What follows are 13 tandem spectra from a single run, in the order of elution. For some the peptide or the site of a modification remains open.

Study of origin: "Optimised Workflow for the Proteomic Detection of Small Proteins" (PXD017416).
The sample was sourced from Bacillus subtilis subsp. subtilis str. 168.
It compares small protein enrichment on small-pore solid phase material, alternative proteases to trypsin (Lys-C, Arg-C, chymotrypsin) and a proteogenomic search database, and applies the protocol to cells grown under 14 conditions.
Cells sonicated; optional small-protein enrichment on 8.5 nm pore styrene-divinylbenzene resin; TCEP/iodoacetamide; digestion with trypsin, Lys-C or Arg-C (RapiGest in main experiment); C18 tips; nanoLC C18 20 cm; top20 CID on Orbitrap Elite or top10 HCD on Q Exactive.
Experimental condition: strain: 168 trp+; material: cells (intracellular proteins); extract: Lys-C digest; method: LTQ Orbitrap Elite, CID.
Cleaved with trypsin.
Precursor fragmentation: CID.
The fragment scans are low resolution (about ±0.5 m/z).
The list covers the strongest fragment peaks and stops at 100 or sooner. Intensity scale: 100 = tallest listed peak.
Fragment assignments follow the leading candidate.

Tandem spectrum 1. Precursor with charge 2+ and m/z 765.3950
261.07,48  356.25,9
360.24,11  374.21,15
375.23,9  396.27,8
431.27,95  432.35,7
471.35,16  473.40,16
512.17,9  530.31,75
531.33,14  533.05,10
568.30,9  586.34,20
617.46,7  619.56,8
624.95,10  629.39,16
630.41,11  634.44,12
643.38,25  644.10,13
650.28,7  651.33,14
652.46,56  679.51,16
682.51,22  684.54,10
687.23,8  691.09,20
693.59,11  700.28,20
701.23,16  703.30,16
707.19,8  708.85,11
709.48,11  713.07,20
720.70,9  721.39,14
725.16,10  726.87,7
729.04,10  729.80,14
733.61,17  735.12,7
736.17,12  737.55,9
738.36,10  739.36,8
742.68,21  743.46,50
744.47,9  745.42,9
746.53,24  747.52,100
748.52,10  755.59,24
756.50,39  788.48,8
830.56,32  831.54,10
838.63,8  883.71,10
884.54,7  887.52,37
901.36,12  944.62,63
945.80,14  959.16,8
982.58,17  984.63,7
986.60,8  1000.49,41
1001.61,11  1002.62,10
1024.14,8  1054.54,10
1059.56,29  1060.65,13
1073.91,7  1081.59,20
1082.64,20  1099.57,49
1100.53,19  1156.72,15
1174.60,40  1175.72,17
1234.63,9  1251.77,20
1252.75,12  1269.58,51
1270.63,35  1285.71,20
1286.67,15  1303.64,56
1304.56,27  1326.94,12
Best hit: unidentified
Neutral mass: 1528.775 Da

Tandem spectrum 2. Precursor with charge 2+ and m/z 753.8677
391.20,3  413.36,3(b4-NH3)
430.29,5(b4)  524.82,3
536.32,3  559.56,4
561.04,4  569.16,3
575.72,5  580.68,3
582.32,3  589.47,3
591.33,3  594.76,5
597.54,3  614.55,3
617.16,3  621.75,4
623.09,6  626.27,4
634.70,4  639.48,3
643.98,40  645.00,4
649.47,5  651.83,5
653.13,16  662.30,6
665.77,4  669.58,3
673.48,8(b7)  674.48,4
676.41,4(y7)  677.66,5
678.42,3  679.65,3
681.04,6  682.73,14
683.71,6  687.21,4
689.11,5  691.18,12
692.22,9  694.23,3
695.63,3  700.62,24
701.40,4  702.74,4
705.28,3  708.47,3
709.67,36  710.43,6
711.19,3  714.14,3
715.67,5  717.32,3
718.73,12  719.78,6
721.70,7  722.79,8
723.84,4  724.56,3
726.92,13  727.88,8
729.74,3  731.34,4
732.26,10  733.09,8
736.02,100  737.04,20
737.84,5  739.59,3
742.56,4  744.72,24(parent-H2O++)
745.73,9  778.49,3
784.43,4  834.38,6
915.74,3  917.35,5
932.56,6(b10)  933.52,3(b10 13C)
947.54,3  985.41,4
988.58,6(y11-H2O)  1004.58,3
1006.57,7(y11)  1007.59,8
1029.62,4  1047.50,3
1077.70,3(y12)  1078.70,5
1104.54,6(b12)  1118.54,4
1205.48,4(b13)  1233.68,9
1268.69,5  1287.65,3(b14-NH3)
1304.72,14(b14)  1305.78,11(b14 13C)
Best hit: TNDVAGDGTTTATVLA
Estimated probability: 80%
Other candidates: none of these (confidence 20%)
Neutral mass: 1505.721 Da

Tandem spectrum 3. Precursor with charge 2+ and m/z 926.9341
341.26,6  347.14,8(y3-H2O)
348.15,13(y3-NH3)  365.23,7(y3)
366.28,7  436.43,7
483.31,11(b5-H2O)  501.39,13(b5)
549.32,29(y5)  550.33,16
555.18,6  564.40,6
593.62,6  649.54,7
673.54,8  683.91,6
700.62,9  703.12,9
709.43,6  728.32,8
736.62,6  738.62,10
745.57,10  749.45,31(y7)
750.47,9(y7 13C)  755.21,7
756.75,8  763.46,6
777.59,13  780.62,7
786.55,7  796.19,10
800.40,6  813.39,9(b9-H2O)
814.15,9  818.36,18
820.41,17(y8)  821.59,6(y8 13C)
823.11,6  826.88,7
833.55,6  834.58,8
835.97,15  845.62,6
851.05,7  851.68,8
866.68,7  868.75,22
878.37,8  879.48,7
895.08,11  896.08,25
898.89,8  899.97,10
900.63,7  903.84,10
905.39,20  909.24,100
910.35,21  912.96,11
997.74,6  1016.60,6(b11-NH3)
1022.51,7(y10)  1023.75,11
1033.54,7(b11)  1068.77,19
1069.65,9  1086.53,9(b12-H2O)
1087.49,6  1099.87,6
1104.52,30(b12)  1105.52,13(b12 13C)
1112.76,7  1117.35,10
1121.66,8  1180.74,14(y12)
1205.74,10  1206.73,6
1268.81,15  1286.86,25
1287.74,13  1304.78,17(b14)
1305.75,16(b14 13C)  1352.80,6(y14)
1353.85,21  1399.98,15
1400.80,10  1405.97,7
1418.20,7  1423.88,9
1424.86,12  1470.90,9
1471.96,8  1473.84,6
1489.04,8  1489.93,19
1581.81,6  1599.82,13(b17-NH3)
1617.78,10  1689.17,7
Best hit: TNDVAGDGTTTATVLAQAM(ox)
Estimated probability: 99%
Explained intensity: 25%
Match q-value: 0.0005
Neutral mass: 1851.854 Da

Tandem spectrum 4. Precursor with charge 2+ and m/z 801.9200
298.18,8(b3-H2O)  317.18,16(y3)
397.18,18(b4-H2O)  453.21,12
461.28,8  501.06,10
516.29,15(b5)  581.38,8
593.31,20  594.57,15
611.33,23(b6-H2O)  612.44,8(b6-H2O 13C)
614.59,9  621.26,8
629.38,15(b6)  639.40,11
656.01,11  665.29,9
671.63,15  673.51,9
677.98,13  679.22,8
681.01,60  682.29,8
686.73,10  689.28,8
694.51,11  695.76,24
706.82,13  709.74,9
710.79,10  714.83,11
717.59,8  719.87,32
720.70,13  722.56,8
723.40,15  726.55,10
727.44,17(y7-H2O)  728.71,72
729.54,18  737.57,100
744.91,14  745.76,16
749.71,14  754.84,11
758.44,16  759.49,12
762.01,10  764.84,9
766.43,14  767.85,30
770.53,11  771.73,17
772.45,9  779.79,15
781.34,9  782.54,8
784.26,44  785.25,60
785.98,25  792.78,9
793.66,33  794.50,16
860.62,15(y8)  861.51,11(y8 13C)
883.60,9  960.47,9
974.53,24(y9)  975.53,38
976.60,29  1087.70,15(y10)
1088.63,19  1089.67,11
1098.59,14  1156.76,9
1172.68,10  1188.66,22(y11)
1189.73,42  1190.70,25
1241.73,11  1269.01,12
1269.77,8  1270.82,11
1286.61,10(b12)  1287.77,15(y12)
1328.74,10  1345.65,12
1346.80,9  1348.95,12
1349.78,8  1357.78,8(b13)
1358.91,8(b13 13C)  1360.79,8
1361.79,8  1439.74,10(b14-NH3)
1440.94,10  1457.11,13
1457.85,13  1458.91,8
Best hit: DVTVTLNDNNTVAVK
Estimated probability: 99%
Explained intensity: 16%
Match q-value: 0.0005
Neutral mass: 1601.825 Da

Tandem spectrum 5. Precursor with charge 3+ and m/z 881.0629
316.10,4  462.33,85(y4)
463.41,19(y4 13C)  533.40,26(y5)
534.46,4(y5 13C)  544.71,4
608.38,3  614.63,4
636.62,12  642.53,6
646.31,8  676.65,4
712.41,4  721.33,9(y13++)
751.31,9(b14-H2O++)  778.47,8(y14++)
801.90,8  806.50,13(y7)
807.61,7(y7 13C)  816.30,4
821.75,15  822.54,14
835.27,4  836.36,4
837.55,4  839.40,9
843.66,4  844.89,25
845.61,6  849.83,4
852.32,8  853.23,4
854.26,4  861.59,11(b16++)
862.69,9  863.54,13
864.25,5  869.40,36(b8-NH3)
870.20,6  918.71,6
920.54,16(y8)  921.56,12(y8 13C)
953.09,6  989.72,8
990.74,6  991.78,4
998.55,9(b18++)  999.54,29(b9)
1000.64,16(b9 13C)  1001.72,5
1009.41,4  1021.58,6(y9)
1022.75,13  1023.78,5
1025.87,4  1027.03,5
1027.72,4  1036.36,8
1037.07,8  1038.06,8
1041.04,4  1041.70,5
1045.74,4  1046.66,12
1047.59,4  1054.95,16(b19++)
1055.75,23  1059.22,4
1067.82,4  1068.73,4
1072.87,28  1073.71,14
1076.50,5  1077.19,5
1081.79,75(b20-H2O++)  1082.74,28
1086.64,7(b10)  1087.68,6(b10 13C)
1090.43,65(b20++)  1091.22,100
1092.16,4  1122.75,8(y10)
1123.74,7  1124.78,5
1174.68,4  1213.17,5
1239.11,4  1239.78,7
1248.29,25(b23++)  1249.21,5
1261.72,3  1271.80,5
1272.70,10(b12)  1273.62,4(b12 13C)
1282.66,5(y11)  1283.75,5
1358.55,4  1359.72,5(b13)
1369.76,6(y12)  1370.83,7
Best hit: YDAANHDVISN(deam)ASC(cam)TTNC(cam)LAPFAK
Estimated probability: 60%
Other candidates: YDAAN(deam)HDVISNASC(cam)TTNC(cam)LAPFAK (confidence 15%); YDAANHDVISNASC(cam)TTN(deam)C(cam)LAPFAK (confidence 15%); none of these (confidence 10%)
Same sequence; the site is what is uncertain.
Neutral mass: 2640.167 Da

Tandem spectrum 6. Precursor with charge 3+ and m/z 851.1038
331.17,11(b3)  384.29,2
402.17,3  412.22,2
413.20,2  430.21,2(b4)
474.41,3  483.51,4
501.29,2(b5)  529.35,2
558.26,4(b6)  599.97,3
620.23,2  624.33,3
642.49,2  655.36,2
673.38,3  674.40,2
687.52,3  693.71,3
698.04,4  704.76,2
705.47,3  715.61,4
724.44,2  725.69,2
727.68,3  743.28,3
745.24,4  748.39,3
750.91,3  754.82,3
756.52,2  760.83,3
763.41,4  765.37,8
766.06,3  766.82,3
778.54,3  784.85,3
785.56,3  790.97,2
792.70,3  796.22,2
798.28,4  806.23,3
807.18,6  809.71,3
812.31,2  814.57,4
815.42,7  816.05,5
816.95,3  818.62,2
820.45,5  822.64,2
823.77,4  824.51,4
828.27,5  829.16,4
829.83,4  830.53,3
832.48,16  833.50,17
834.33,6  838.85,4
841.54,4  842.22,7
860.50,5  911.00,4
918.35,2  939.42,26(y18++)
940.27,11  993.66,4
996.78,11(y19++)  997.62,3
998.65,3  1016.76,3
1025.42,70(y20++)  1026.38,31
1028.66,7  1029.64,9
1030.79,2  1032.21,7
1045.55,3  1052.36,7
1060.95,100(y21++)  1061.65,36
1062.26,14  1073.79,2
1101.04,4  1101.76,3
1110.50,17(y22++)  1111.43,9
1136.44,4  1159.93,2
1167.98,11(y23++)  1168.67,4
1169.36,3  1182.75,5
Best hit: TNDVAGDGTTTATVLAQ(deam)AM(ox)IREGLK at M+1
Estimated probability: 85%
Other candidates: none of these (confidence 15%)
Explained intensity: 37%
Neutral mass: 2550.290 Da (M+1 peak)

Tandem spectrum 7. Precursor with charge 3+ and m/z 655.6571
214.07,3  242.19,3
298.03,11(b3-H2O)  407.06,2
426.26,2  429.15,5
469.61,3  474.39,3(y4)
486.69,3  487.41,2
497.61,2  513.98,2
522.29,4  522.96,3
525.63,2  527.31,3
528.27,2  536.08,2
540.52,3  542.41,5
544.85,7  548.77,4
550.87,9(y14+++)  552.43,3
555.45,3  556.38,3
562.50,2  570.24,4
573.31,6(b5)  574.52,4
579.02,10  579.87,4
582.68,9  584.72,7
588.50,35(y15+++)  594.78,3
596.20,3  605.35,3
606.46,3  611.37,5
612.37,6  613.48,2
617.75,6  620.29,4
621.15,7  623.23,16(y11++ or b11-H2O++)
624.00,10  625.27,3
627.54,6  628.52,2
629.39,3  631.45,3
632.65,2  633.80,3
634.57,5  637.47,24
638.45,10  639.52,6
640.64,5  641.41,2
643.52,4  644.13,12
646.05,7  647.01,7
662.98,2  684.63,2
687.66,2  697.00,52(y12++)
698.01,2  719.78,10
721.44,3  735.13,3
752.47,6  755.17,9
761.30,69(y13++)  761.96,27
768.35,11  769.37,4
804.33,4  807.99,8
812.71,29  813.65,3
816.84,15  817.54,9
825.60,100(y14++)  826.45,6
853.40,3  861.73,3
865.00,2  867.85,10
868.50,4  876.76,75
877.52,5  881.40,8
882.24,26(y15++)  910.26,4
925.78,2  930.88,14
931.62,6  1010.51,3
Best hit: DSLQEFSN(deam)ANRLDLVDK
Estimated probability: 75%
Other candidates: DSLQEFSNAN(deam)RLDLVDK (confidence 20%)
Same sequence; the site is what is uncertain.
Neutral mass: 1963.949 Da

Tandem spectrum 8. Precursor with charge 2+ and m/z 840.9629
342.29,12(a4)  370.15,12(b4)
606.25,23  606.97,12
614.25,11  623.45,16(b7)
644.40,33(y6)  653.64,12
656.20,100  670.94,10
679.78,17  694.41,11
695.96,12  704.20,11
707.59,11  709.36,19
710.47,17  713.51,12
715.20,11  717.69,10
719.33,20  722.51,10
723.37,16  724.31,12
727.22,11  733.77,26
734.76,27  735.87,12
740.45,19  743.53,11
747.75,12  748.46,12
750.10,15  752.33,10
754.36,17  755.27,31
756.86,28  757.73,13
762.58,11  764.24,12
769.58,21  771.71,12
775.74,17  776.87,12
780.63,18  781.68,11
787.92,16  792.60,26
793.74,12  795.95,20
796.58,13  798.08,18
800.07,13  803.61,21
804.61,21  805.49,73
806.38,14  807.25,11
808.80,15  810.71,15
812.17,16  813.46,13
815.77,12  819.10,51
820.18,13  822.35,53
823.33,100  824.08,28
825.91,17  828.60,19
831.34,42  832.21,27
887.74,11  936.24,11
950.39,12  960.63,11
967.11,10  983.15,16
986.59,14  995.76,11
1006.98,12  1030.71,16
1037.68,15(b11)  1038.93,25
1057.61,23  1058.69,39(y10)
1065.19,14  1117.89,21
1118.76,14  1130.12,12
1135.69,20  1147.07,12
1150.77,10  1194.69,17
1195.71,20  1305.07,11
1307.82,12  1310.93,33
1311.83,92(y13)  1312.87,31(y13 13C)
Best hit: GVNVPGVSVN(deam)LPGITEK
Estimated probability: 60%
Other candidates: none of these (confidence 40%)
Neutral mass: 1679.911 Da

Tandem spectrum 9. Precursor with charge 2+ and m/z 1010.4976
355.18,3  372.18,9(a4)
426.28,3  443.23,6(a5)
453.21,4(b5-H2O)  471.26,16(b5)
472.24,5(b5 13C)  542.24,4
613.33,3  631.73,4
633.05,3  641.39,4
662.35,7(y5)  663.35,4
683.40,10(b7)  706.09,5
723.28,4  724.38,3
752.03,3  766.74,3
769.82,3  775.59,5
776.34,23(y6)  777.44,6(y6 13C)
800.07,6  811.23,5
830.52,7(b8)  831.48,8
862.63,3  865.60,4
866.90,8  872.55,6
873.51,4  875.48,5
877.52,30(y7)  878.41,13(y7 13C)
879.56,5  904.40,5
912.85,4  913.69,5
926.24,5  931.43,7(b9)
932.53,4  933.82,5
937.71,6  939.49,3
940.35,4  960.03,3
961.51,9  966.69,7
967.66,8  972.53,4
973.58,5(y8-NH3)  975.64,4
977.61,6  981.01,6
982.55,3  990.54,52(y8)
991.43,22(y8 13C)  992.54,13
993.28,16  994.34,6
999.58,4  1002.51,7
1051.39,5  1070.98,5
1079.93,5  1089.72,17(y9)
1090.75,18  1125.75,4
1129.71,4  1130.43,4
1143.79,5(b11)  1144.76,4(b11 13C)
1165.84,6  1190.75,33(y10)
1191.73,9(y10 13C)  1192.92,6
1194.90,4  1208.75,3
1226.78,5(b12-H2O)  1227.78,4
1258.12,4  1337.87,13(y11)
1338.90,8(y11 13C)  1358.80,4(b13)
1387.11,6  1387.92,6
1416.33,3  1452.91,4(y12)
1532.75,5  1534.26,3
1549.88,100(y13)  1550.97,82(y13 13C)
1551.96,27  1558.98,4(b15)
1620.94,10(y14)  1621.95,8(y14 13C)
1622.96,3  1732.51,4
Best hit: VGDQAPDFTVLTNSLE(cam)EK
Estimated probability: 45%
Other candidates: VGDQAPDFTVLTNSLEE(cam)K (confidence 30%); none of these (confidence 25%)
Same sequence; the site is what is uncertain.
Neutral mass: 2018.981 Da

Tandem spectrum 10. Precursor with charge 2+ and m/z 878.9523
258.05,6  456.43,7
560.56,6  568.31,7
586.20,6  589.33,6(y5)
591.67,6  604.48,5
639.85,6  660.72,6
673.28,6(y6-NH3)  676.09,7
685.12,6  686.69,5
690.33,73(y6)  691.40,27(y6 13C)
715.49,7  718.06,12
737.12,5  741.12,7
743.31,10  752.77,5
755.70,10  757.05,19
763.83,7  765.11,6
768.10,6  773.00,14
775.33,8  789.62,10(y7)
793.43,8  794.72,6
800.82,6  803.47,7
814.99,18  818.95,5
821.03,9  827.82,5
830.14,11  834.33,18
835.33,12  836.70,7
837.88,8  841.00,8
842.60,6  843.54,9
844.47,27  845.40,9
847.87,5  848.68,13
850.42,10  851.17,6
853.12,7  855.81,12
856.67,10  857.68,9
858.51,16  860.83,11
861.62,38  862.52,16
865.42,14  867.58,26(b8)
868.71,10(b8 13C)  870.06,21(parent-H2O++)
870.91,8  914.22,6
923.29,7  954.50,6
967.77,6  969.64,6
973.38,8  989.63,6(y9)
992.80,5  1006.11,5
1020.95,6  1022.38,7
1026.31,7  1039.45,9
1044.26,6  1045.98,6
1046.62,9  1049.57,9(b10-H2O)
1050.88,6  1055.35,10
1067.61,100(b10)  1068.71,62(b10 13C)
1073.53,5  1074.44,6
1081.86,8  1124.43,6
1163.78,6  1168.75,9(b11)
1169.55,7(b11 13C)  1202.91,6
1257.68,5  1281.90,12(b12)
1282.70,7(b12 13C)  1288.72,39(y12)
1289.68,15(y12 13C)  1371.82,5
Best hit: LLEIPSDVTVTLNDNN
Estimated probability: 80%
Other candidates: none of these (confidence 20%)
Neutral mass: 1755.890 Da

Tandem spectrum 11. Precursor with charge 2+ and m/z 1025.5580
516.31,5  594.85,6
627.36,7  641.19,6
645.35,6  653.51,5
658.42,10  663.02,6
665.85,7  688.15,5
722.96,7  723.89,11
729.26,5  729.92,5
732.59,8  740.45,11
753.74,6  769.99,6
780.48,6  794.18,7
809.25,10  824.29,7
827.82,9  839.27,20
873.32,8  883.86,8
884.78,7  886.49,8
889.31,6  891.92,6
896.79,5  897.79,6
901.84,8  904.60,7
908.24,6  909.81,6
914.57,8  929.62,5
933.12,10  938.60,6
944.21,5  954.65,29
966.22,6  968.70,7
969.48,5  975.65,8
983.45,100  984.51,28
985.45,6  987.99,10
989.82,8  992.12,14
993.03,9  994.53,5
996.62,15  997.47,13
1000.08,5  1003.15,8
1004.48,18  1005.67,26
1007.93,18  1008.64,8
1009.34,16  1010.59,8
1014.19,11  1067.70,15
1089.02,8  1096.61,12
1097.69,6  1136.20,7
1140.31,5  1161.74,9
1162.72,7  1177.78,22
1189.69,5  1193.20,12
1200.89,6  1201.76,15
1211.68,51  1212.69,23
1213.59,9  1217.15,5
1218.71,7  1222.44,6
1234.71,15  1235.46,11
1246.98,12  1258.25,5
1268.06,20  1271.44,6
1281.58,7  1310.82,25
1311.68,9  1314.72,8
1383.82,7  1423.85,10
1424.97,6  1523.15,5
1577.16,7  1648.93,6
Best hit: no peptide assigned
Neutral mass: 2049.101 Da

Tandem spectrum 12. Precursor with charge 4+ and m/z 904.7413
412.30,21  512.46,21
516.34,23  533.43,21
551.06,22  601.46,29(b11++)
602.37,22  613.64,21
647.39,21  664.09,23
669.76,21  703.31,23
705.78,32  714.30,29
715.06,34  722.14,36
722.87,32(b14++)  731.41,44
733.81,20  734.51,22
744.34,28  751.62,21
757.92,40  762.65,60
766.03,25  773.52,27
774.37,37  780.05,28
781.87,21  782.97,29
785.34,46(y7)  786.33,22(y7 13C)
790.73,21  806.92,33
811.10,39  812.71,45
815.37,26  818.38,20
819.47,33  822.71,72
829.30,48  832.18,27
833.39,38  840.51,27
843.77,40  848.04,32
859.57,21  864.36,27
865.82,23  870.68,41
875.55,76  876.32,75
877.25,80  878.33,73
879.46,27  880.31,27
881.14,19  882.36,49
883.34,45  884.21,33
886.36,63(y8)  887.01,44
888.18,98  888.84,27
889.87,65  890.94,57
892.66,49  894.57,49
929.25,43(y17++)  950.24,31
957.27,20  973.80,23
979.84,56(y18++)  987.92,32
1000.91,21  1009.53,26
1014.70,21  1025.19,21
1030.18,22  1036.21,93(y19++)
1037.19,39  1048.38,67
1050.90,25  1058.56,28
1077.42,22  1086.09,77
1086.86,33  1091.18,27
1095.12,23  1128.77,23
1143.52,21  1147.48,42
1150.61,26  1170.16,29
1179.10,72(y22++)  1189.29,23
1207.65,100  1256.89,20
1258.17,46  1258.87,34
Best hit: KAM(ox)LEDIAVLTGGEVITEDLGLDLKSTQIAQLGR at M+2
Estimated probability: 98%
Explained intensity: 12%
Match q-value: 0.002
Neutral mass: 3614.936 Da (M+2 peak)

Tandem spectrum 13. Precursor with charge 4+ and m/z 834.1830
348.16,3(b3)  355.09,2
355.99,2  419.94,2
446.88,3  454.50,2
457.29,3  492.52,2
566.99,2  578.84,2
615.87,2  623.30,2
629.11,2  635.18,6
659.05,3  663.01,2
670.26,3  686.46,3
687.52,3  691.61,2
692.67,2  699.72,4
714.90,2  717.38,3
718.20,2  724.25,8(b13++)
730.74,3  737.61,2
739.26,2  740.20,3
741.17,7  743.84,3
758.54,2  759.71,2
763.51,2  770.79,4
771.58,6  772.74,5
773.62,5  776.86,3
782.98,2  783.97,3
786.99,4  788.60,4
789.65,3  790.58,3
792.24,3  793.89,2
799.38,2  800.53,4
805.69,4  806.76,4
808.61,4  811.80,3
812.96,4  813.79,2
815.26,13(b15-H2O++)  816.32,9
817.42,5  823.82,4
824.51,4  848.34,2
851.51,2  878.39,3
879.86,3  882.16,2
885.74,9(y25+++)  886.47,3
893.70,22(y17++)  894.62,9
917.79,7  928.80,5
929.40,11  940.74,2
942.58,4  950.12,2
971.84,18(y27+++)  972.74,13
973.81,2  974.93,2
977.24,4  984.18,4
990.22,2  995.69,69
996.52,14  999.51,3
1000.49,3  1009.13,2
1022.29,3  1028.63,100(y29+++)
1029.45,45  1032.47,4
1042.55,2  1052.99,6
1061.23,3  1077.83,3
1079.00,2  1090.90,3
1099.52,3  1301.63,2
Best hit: TFVAEELNLSVKDVTGFVLGGHGDDM(ox)VPLVR at M+3
Estimated probability: 75%
Other candidates: TFVAEELN(deam)LSVKDVTGFVLGGHGDDM(ox)VPLVR at M+2 (confidence 25%)
The extra dalton could be deamidation or an isotope peak.
Neutral mass: 3332.703 Da (M+3 peak)